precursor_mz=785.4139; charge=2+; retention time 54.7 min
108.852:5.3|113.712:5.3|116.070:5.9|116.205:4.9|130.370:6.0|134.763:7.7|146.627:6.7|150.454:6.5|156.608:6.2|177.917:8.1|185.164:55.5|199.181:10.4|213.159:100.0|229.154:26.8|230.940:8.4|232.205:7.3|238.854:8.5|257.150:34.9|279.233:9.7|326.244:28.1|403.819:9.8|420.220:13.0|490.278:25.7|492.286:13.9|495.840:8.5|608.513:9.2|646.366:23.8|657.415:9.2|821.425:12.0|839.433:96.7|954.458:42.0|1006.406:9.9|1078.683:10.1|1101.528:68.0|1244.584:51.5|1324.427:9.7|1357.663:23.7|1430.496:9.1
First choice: IVGAKFN(deam)C(cam)AYAKAR - 70% or something unlisted - 30%
Observed mass: 1568.813 Da
Fragment matches: 213.16 [b2] | 839.43 [y7] | 1101.53 [y9] | 185.16 [a2] | 954.46 [y8] | 1357.66 [y12] | 420.22 [y7 2+]

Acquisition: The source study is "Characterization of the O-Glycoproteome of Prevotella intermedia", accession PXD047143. The biological material was derived from Prevotella intermedia ATCC 25611 = DSM 20706. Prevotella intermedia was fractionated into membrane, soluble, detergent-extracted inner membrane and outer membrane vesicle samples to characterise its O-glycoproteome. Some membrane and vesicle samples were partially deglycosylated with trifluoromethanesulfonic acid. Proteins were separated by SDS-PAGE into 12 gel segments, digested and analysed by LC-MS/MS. Recorded for this sample: strain: ATCC 25611. enzyme=trypsin. Spectrometer: Orbitrap Fusion Lumos.